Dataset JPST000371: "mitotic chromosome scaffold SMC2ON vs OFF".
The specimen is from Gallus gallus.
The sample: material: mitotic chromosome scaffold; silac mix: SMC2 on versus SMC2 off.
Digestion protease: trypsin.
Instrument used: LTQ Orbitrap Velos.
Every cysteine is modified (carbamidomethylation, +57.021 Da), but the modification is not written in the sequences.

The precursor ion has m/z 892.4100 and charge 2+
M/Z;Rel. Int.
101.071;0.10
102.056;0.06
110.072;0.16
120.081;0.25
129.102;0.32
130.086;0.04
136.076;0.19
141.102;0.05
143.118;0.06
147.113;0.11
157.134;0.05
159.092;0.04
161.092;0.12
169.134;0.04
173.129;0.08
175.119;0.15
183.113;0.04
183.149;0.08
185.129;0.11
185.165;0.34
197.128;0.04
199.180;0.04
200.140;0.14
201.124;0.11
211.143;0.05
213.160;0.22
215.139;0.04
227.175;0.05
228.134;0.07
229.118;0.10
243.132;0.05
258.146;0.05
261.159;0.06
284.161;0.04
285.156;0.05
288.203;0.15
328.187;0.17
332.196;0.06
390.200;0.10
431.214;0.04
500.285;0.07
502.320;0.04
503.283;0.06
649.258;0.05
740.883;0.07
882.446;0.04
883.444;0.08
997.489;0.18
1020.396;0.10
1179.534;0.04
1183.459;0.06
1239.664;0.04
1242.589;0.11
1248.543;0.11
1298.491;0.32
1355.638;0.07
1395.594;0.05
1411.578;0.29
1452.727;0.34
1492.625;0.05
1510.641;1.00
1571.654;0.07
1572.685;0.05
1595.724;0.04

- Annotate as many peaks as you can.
  101.071 Q immonium, 102.056 E immonium, 120.081 F immonium, 136.076 Y immonium, 161.092 y2, 185.165 a2, 213.160 b2, 328.187 b3, 1179.534 y10, 1248.543 b10, 1395.594 b11, 1492.625 b12-H2O, 1510.641 b12, 1571.654 y13

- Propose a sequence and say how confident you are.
  1. VLDYNQERDDFDLAA [almost certain]

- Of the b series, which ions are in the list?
  b2, b3, b10, b11 and b12.

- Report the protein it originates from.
  U3 small nucleolar ribonucleoprotein protein IMP3 (IMP3, A0A3Q2U8J0), residues 171 to 185.

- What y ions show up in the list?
  y2, y10 and y13.

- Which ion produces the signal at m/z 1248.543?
  What appears at m/z 1248.543 is b10, namely the first 10 residues (VLDYNQERDD), charge 1+.